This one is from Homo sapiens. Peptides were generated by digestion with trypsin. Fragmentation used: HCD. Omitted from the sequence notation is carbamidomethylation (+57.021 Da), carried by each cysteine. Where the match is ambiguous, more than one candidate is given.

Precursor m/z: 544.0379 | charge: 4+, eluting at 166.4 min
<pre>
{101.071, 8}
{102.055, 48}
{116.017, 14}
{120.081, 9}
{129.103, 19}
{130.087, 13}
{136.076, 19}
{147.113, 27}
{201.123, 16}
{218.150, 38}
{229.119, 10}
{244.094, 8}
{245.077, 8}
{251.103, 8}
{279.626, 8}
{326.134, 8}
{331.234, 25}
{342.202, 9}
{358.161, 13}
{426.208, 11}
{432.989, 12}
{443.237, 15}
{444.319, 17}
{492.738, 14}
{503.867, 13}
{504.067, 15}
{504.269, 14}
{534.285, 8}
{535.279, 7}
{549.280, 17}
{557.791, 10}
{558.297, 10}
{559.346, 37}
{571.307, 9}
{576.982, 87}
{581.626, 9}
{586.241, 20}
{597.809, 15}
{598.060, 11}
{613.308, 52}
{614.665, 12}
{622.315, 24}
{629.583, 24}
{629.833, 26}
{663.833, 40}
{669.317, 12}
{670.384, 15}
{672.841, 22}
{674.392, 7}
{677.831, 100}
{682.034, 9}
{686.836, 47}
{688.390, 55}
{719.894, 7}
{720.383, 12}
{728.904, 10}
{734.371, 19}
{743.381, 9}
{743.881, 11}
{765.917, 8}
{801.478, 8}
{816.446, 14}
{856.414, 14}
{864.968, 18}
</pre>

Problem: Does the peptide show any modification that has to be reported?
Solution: No, there is none to report.

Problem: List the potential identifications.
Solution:
1) ESRACLERIQELEDLLAK [99%]

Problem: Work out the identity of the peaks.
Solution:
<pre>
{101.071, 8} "imm Q"
{102.055, 48} "a1"
{116.017, 14} "unassigned"
{120.081, 9} "unassigned"
{129.103, 19} "y1-18"
{130.087, 13} "y1-17"
{136.076, 19} "unassigned"
{147.113, 27} "y1"
{201.123, 16} "y2-17"
{218.150, 38} "y2"
{229.119, 10} "DL internal"
{244.094, 8} "unassigned"
{245.077, 8} "ED internal"
{251.103, 8} "unassigned"
{279.626, 8} "unassigned"
{326.134, 8} "unassigned"
{331.234, 25} "y3"
{342.202, 9} "DLL internal"
{358.161, 13} "LED internal"
{426.208, 11} "b4-18"
{432.989, 12} "unassigned"
{443.237, 15} "unassigned"
{444.319, 17} "y4"
{492.738, 14} "b8-18^2"
{503.867, 13} "unassigned"
{504.067, 15} "unassigned"
{504.269, 14} "unassigned"
{534.285, 8} "unassigned"
{535.279, 7} "unassigned"
{549.280, 17} "b9-18^2"
{557.791, 10} "unassigned"
{558.297, 10} "unassigned"
{559.346, 37} "y5"
{571.307, 9} "unassigned"
{576.982, 87} "unassigned"
{581.626, 9} "unassigned"
{586.241, 20} "b5-18"
{597.809, 15} "unassigned"
{598.060, 11} "unassigned"
{613.308, 52} "b10-18^2"
{614.665, 12} "unassigned"
{622.315, 24} "b10^2"
{629.583, 24} "unassigned"
{629.833, 26} "unassigned"
{663.833, 40} "unassigned"
{669.317, 12} "unassigned"
{670.384, 15} "y6-18"
{672.841, 22} "unassigned"
{674.392, 7} "unassigned"
{677.831, 100} "b11-18^2"
{682.034, 9} "y17^3"
{686.836, 47} "b11^2"
{688.390, 55} "y6"
{719.894, 7} "y12-18^2"
{720.383, 12} "unassigned"
{728.904, 10} "y12^2"
{734.371, 19} "b12-18^2"
{743.381, 9} "b12^2"
{743.881, 11} "b12^2 M+1"
{765.917, 8} "unassigned"
{801.478, 8} "y7"
{816.446, 14} "unassigned"
{856.414, 14} "b14-18^2"
{864.968, 18} "unassigned"
</pre>